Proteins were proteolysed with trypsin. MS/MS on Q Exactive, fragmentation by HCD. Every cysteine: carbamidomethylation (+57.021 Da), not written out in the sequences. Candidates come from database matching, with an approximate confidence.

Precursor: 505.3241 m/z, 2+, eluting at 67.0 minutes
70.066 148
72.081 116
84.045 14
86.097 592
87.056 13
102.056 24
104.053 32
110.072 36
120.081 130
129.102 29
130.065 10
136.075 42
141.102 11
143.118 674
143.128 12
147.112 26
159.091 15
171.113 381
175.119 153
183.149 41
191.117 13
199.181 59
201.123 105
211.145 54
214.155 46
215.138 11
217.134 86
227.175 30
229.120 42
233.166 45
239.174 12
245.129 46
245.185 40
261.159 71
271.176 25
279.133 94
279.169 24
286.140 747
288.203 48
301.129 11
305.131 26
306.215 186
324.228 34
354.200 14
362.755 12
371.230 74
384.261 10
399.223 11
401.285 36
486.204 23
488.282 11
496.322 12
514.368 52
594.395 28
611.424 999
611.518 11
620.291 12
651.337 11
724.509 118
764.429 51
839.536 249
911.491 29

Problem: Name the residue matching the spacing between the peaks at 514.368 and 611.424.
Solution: Delta = 97.056; match: proline (P) (residue mass 97.053).

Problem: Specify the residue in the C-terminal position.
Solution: That is arginine (R).

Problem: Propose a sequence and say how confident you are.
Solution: GLDLPLIIR (high)

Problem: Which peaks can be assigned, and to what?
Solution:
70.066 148 imm(P)
72.081 116 ?
84.045 14 ?
86.097 592 imm(L/I)
87.056 13 ?
102.056 24 ?
104.053 32 ?
110.072 36 ?
120.081 130 ?
129.102 29 ?
130.065 10 ?
136.075 42 ?
141.102 11 ?
143.118 674 a2
143.128 12 ?
147.112 26 ?
159.091 15 ?
171.113 381 b2
175.119 153 y1
183.149 41 internal LP-CO
191.117 13 ?
199.181 59 internal LI-CO
201.123 105 internal LD-CO
211.145 54 internal LP
214.155 46 ?
215.138 11 ?
217.134 86 ?
227.175 30 internal LI
229.120 42 internal LD
233.166 45 ?
239.174 12 ?
245.129 46 ?
245.185 40 ?
261.159 71 ?
271.176 25 y2-NH3
279.133 94 ?
279.169 24 ?
286.140 747 b3
288.203 48 y2
301.129 11 ?
305.131 26 ?
306.215 186 y5^2
324.228 34 internal LPL
354.200 14 ?
362.755 12 y6^2
371.230 74 a4
384.261 10 y3-NH3
399.223 11 b4
401.285 36 y3
486.204 23 ?
488.282 11 ?
496.322 12 parent-H2O^2
514.368 52 y4
594.395 28 y5-NH3
611.424 999 y5
611.518 11 ?
620.291 12 ?
651.337 11 ?
724.509 118 y6
764.429 51 ?
839.536 249 y7
911.491 29 ?

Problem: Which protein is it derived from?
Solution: Beta-glucuronidase (PSYICH_LOCUS4317, A0A9P0G5Y7), residues 338 to 346.

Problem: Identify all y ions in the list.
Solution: y1, y2, y3, y4, y5, y6 and y7.

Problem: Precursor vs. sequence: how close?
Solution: From the calculated m/z, 505.3239, an error of +0.5 ppm follows.

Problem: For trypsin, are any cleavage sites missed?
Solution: Missed cleavages: none.